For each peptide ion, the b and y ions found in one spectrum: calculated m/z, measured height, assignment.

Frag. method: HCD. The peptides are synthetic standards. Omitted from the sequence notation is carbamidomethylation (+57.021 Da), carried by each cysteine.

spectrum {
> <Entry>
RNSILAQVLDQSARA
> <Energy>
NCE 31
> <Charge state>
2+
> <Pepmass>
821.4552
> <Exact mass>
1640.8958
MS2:
(471.267,4) "b4"
(532.284,100) "y5"
(655.389,5) "b6"
(776.931,28) "b14^2"
(783.447,6) "b7"
(882.516,9) "b8"
(995.600,9) "b9"
(1058.559,8) "y10"
(1110.627,76) "b10"
(1238.685,7) "b11"
(1485.802,10) "y14"
}

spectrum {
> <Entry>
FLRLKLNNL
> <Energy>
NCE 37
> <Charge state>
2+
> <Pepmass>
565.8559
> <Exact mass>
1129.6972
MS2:
(132.102,64) "y1"
(261.160,19) "b2"
(386.266,23) "b6^2"
(417.261,62) "b3"
(530.345,26) "b4"
(658.440,100) "b5"
(771.524,44) "b6"
(885.567,86) "b7"
}

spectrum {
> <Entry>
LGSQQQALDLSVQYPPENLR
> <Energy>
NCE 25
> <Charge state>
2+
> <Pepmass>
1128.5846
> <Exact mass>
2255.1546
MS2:
(175.119,3) "y1"
(288.203,2) "y2"
(386.203,2) "b4"
(402.246,3) "y3"
(514.262,3) "b5"
(531.289,2) "y4"
(628.341,7) "y5"
(642.321,5) "b6"
(713.358,7) "b7"
(725.394,100) "y6"
(826.442,8) "b8"
(888.457,24) "y7"
(935.987,1) "y16^2"
(941.469,11) "b9"
(1000.016,1) "y17^2"
(1016.516,20) "y8"
(1043.532,1) "y18^2"
(1054.553,10) "b10"
(1115.584,11) "y9"
(1141.585,5) "b11"
(1202.616,21) "y10"
(1240.653,4) "b12"
(1315.700,11) "y11"
(1368.712,8) "b13"
(1430.727,20) "y12"
(1531.775,25) "b14"
(1543.812,10) "y13"
(1614.849,9) "y14"
(1742.907,4) "y15"
(1870.966,2) "y16"
}